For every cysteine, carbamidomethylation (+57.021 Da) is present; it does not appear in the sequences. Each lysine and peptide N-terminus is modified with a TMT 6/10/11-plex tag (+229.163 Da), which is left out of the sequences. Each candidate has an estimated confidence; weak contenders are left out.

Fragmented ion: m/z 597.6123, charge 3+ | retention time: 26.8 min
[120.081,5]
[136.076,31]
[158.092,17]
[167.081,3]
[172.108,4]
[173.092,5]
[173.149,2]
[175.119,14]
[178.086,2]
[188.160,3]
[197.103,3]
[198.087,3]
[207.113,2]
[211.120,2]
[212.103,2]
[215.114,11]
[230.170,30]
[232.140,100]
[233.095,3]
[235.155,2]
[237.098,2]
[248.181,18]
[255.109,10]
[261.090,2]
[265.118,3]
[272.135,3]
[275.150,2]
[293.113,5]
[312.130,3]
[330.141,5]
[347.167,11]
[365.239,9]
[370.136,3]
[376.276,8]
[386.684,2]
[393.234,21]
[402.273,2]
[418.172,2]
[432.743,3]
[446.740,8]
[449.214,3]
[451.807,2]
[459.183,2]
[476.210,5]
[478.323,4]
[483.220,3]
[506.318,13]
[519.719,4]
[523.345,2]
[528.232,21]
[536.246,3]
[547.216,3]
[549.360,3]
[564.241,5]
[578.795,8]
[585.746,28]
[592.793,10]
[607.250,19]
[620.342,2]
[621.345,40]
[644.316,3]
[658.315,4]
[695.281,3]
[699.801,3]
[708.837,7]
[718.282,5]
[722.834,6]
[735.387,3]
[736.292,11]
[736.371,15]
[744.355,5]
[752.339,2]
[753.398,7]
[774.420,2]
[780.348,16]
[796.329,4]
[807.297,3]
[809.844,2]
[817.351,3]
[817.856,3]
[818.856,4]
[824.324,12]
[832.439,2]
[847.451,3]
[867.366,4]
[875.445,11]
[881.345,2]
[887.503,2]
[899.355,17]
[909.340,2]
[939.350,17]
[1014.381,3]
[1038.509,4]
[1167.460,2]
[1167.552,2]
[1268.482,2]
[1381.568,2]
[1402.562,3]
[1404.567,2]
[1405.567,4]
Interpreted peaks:
175.119 → y1
232.140 → y2
347.167 → y3
476.210 → y4
607.250 → y5
736.292 → y6
899.355 → y7
528.232 → y8^2
585.746 → y9^2
699.801 → y11^2
393.234 → b1
506.318 → b2
621.345 → b3
736.371 → b4
446.740 → b5^2
592.793 → b7^2
658.315 → b8^2
722.834 → b9^2
780.348 → b10^2
158.092 → y1-17
215.114 → y2-17
330.141 → y3-17
459.183 → y4-17
718.282 → y6-18
881.345 → y7-18
519.719 → y8-17^2
1268.482 → y10-17
1381.568 → y11-17
875.445 → b5-17
1038.509 → b6-17
1167.552 → b7-17
365.239 → a1
478.323 → a2
233.095 → internal EM-28
261.090 → internal EM
265.118 → internal YE-28
272.135 → internal DR
293.113 → internal YE
449.214 → internal RYE
564.241 → internal DRYE
136.076 → imm(Y)
230.170 → whole tag
Putative peptide: YLDDRYEMEDGR (0.99)
Elemental formula: C73[13C]4H116N19[15N]O27S; Theoretical neutral mass: 1789.8144 Da; Error: +0.4 ppm; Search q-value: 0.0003; Measured neutral mass: 1789.815 Da

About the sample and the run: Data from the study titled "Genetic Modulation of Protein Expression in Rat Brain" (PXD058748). The analysed material came from Rattus norvegicus. The sample: material: whole brain. Peptides were produced with trypsin as the protease. MS instrument: Orbitrap Fusion | fragmentation: HCD.